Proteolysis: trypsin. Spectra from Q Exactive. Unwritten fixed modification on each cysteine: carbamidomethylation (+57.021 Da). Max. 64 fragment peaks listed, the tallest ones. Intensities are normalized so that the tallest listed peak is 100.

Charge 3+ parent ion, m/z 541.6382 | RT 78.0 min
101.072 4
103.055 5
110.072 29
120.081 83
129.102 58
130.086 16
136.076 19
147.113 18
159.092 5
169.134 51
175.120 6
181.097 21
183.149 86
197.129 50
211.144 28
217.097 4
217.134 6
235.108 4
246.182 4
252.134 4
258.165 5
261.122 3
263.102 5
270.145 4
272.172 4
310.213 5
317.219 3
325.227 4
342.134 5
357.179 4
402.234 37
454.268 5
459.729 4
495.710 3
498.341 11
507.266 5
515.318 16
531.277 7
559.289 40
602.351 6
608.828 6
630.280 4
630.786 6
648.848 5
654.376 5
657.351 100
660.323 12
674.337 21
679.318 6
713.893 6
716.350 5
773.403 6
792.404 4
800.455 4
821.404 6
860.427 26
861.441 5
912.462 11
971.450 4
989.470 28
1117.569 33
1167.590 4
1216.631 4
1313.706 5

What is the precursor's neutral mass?
1621.893 Da [(m/z − 1.00728) × 3].

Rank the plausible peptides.
VPIPVKESLEEPSAK
Probability correct: 0.99

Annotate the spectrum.
| m/z | ion |
|---|---|
| 147.113 | y1 |
| 402.234 | y4 |
| 531.277 | y5 |
| 660.323 | y6 |
| 773.403 | y7 |
| 860.427 | y8 |
| 989.470 | y9 |
| 1117.569 | y10 |
| 559.289 | y10^2 |
| 1216.631 | y11 |
| 608.828 | y11^2 |
| 1313.706 | y12 |
| 657.351 | y12^2 |
| 713.893 | y13^2 |
| 197.129 | b2 |
| 310.213 | b3 |
| 129.102 | y1-H2O |
| 130.086 | y1-NH3 |
| 648.848 | y12-NH3^2 |
| 169.134 | a2 |
| 183.149 | PI-CO internal |
| 211.144 | PI internal |
| 454.268 | PVKE internal |